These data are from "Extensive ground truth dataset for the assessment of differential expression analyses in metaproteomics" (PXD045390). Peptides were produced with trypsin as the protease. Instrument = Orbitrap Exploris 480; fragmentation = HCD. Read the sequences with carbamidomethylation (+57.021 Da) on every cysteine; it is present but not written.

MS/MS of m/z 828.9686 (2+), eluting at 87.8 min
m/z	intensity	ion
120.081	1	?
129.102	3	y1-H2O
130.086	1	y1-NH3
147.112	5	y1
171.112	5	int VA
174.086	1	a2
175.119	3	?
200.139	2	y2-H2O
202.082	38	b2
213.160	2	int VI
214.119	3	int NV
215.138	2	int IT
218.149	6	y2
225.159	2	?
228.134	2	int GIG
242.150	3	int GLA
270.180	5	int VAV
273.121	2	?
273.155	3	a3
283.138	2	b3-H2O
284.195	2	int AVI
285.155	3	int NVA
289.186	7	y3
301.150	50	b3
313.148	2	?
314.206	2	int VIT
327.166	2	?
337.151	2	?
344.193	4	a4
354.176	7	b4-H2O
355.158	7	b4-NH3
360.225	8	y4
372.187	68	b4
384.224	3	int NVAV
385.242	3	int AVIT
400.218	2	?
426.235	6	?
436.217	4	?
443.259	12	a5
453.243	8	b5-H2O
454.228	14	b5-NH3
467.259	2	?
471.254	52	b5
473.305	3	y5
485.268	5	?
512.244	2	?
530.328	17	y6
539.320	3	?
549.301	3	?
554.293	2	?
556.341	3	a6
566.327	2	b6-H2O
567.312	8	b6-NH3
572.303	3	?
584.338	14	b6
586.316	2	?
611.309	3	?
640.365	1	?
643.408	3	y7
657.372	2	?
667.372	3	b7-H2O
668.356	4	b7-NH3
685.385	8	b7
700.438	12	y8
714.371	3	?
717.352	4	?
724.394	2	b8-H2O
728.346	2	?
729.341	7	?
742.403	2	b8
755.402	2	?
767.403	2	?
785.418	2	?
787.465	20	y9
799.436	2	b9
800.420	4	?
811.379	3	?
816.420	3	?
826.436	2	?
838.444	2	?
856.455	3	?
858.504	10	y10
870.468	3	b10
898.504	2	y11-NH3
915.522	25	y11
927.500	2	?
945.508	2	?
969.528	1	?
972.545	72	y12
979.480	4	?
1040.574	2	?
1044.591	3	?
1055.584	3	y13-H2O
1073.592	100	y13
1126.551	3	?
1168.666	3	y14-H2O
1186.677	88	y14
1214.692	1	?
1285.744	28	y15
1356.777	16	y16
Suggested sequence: SNVAVITGGASGIGLAAAK [99%]
Elemental formula: C71H125N21O24 | Calculated mass: 1655.9206 Da | Share of listed intensity explained: 88% | Measured neutral mass: 1655.923 Da